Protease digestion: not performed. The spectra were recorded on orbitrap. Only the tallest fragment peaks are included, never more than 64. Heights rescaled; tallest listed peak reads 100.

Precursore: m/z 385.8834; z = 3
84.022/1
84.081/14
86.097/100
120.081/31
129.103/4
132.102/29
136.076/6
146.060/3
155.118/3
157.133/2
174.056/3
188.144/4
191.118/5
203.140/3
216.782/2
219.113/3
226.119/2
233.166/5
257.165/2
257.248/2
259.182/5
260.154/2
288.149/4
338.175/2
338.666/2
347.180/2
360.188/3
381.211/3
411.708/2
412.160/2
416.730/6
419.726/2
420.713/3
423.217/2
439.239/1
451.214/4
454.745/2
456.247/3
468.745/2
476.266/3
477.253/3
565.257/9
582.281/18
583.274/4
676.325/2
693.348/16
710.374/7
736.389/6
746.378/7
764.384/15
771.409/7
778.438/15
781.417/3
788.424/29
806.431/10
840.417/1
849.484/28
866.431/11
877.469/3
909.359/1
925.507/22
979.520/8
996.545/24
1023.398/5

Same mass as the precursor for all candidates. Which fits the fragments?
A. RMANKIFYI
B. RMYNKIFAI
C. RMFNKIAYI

The peptide is RMYNKIFAI (B). Matches among the b and y ions: 2 for A, 9 for B and 2 for C.

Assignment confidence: confident
Identified fragments:
immonium K-NH3: 84.081
immonium L/I: 86.097
immonium F: 120.081
y1: 132.102
immonium Y: 136.076
int. FA-CO: 191.118
y2: 203.140
int. FA: 219.113
a2: 260.154
b2: 288.149
b5-H2O^2: 338.175
b5-NH3^2: 338.666
b5^2: 347.180
a3: 423.217
b3: 451.214
b7-NH3^2: 468.745
b7^2: 477.253
b4: 565.257
b5-NH3: 676.325
b5: 693.348
a6: 778.438
b6-H2O: 788.424
b6: 806.431